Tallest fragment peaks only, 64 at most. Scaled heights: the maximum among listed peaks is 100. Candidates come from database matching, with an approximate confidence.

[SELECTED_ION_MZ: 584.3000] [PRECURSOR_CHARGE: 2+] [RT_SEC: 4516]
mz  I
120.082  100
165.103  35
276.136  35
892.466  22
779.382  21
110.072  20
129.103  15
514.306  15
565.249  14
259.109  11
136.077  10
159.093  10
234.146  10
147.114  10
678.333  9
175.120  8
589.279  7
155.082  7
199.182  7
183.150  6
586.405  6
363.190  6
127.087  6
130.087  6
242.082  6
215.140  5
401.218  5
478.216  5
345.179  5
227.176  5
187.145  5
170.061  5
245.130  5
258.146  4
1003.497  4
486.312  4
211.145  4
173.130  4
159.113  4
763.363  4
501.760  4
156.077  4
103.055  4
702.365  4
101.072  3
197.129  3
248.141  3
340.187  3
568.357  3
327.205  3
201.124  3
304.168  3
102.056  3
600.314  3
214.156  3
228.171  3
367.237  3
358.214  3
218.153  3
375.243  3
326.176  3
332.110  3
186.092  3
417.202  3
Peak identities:
* 120.08 = imm. F
* 276.14 = b2
* 892.47 = y8
* 779.38 = y7
* 129.10 = y1-H2O
* 565.25 = y5
* 259.11 = b2-NH3
* 234.15 = y2
* 147.11 = y1
* 678.33 = y6
* 363.19 = y3
* 130.09 = y1-NH3
* 215.14 = internal IT
* 478.22 = y4
* 345.18 = y3-H2O
* 187.15 = internal IT-CO
* 1003.50 = y9-NH3
* 173.13 = internal LS-CO
* 501.76 = y9-H2O++
* 101.07 = imm. Q
* 197.13 = internal IT-H2O
* 248.14 = a2
* 201.12 = internal LS
* 102.06 = imm. E
* 332.11 = internal SDE
* 417.20 = internal TLSD
Peptide: FQITLSDESK
Posterior probability: 99%
PTMs: none; Theoretical neutral mass: 1166.5819 Da; Precursor mass error: +3.0 ppm; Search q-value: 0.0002; Order taken from the database: F1-Q2

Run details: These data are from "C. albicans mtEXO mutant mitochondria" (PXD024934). The biological source of the sample is Candida albicans. Experimental condition: material: isolated mitochondria; extract: FASP trypsin digest. Proteolytic enzyme: trypsin. Tandem mass spectra were obtained on LTQ Orbitrap Elite by means of HCD fragmentation.